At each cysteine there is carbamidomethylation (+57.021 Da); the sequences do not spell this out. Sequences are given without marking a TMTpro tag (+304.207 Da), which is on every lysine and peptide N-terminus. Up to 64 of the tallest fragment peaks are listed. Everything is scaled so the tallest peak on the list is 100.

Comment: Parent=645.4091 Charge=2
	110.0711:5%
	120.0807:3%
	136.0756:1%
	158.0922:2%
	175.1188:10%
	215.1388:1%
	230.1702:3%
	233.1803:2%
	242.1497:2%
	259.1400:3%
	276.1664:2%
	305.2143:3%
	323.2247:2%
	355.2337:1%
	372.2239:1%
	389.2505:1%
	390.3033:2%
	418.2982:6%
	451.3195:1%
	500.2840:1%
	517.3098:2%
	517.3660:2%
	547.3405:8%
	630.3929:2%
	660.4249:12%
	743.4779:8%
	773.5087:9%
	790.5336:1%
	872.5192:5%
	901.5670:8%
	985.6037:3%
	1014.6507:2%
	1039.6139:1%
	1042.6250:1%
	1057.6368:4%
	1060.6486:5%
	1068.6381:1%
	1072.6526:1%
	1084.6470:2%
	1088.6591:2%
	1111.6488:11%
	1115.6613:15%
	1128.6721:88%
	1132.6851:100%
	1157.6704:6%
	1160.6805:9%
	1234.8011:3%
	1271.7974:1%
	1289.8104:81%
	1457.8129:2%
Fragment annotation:
158.0922,y1-NH3
175.1188,y1
259.1400,y2-NH3
276.1664,y2
305.2143,cleaved tag
372.2239,y3-NH3
389.2505,y3
390.3033,a1
418.2982,b1
500.2840,y4-NH3
517.3098,y4
547.3405,b2
630.3929,y5
660.4249,b3
743.4779,y6
773.5087,b4
872.5192,y7
901.5670,b5
1014.6507,b6
1289.8104,p
ID: LEILQLTR (confidence 99%)
Modified residues: only the fixed ones
Error: -0.2 ppm
Intensity explained: 38%
Backbone bonds with an ion: 7 of 7
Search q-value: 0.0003
Measured neutral mass: 1288.804 Da
Order taken from the database: none

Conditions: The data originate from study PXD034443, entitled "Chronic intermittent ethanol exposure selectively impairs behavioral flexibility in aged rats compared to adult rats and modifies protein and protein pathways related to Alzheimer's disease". The sample was obtained from Rattus norvegicus. Proteins were proteolysed with trypsin. MS used: Q Exactive HF.